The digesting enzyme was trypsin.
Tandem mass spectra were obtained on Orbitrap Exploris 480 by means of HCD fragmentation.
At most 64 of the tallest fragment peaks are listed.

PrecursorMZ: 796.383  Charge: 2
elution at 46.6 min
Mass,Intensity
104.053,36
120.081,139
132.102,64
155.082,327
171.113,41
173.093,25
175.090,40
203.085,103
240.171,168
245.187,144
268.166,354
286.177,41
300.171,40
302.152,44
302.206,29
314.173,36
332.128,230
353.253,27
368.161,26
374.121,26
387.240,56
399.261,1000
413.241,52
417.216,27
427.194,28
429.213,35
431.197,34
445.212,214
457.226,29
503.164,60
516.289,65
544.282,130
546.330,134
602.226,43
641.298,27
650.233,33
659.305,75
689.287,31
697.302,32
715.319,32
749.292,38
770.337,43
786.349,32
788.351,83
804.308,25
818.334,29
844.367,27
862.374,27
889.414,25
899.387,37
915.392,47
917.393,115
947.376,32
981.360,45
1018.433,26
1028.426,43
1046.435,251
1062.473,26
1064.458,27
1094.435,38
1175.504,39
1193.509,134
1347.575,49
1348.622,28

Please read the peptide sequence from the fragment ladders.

The precursor's neutral mass is 1590.751 Da, given m/z 796.383 and charge 2+.

For the y series, read from the C-terminus and start from water plus a proton (19.018):
y1 132.102: +113.084 = L/I
y2 245.187: +113.085 = L/I
y3 302.206: +57.019 = G
y4 399.261: +97.055 = P
y5 546.330: +147.069 = F
Difference between MH+ and the last y ion: 1045.43 = a stretch of undetermined residues

Take a proton (1.007) as the start and read the b series from the N-terminus:
b2 203.085: +202.078 = a gap that may be A + M, or C + V, or D + S, or T + T (this step gives no order)
b3 332.128: +129.043 = E
b4 445.212: +113.084 = L/I
b5 544.282: +99.070 = V
b6 659.305: +115.023 = D
b7 788.351: +129.046 = E
b8 917.393: +129.042 = E
b9 1046.435: +129.042 = E
b10 1193.509: +147.074 = F
b12 1347.575: +154.066 = a gap that may be G + P (this step gives no order)
From the last b ion to the whole peptide (MH+ - H2O): 226.17 = possibly L/I + L/I

From these steps alone: [gap 202.078]ELVDEEEFPGLL. Read L as L or I.

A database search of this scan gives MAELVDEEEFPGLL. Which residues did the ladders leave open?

MA weighs 202.078, for the gap of 202.078.
Whole peptide: calculated 1590.749 Da, measured 1590.751.

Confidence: very high, 99%
Ion assignments:
ion	m/z
y1	132.102
y2	245.187
y3	302.206
y4	399.261
y5	546.330
b2	203.085
b3	332.128
b4	445.212
b5	544.282
b6	659.305
b7	788.351
b8	917.393
b9	1046.435
b10	1193.509
b12	1347.575
b6-H2O	641.298
b7-H2O	770.337
b8-H2O	899.387
b9-H2O	1028.426
b10-H2O	1175.504
a2	175.090
a4	417.216
a5	516.289
int. PG	155.082
int. GL	171.113
int. PGL	268.166
int. FPG	302.152
int. AEL	314.173
int. DEE	374.121
int. AELV	413.241
int. DEEE	503.164
immonium M	104.053
immonium F	120.081